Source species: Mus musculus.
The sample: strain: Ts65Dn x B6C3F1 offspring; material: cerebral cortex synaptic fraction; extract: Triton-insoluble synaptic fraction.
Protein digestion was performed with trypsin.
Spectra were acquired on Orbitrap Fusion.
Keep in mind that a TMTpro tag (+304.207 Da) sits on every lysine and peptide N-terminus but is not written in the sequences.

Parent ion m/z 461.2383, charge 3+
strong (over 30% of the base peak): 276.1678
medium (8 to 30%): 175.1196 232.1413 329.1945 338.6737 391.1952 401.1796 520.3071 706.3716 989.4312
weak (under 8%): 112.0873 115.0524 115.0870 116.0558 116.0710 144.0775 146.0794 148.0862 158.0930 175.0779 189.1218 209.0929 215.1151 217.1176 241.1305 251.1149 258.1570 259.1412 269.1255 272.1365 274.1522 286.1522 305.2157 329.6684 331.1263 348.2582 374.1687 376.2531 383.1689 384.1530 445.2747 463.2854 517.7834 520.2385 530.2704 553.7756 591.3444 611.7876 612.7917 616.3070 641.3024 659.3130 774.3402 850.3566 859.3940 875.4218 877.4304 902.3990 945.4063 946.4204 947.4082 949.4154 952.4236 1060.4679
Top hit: ASGADERDTR (99%)
Mods: only the fixed ones; Monoisotopic mass: 1380.6918 Da; Source protein: Microtubule-associated protein 6 (Map6, Q7TSJ2); Organism: Mus musculus
Marked peaks: 175.1196 y1 +R, 276.1678 y2 +T, 391.1952 y3 +D, 274.1522 y4 2+ +R, 338.6737 y5 2+ +E, 376.2531 b1 +A, 463.2854 b2 +S, 520.3071 b3 +G, 591.3444 b4 +A, 706.3716 b5 +D, 553.7756 b8 2+ +ERD, 158.0930 y1-NH3, 258.1570 y2-H2O, 259.1412 y2-NH3, 374.1687 y3-NH3, 530.2704 y4-NH3, 659.3130 y5-NH3, 329.6684 y5-H2O 2+, 774.3402 y6-NH3, 902.3990 y8-NH3, 989.4312 y9-NH3, 445.2747 b2-H2O, 348.2582 a1, 272.1365 int RD, 286.1522 int ER, 331.1263 int SGAD, 383.1689 int DER-H2O, 401.1796 int DER, 112.0873 Imm-R-NH3, 305.2157 whole tag